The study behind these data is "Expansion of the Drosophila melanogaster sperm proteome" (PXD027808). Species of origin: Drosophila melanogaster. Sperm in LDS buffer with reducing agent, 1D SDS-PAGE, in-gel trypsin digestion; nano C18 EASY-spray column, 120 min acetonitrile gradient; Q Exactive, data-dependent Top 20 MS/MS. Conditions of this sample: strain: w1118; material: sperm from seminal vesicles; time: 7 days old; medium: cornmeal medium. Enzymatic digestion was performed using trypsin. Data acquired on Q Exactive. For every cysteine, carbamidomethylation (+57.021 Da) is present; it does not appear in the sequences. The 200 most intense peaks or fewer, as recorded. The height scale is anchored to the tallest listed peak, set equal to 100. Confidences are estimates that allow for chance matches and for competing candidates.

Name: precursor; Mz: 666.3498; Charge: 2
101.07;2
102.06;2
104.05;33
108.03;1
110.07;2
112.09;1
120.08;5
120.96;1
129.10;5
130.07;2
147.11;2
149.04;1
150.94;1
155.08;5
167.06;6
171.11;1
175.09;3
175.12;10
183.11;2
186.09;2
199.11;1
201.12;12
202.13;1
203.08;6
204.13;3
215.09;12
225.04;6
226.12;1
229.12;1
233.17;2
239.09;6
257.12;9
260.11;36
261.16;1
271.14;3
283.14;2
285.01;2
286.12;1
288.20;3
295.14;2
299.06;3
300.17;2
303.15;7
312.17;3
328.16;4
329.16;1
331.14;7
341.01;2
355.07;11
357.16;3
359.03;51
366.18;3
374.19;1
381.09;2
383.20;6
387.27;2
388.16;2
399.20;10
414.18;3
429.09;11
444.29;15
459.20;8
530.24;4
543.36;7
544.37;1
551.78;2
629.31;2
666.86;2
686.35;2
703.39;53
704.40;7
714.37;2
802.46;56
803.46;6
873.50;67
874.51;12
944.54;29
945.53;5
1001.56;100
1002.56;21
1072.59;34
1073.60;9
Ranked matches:
  GAMAGAAVCVGVLR (confidence 99%)
Molecular formula: C55H98N18O16S2 | Monoisotopic mass: 1330.6850 Da | Precursor error: +0.1 ppm | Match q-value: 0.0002 | Protein match: Cytosol aminopeptidase (loopin-1, Q7K2S9) | Residues: 309-322 | Neutral mass: 1330.685 Da | Order not shown by the fragments: G1-M3
Interpreted peaks:
- a2, 101.07
- M immonium, 104.05
- R-NH3 immonium, 112.09
- AV internal, 171.11
- AM-CO internal, 175.09
- y1, 175.12
- AM internal, 203.08
- b3, 260.11
- AGAA internal, 271.14
- y2, 288.20
- a4, 303.15
- b4, 331.14
- y3, 387.27
- b5, 388.16
- y4, 444.29
- b6, 459.20
- b7, 530.24
- y5, 543.36
- b8, 629.31
- y6, 703.39
- y6 isotope, 704.40
- y7, 802.46
- y7 isotope, 803.46
- y8, 873.50
- y8 isotope, 874.51
- y9, 944.54
- y9 isotope, 945.53
- y10, 1001.56
- y10 isotope, 1002.56
- y11, 1072.59
- y11 isotope, 1073.60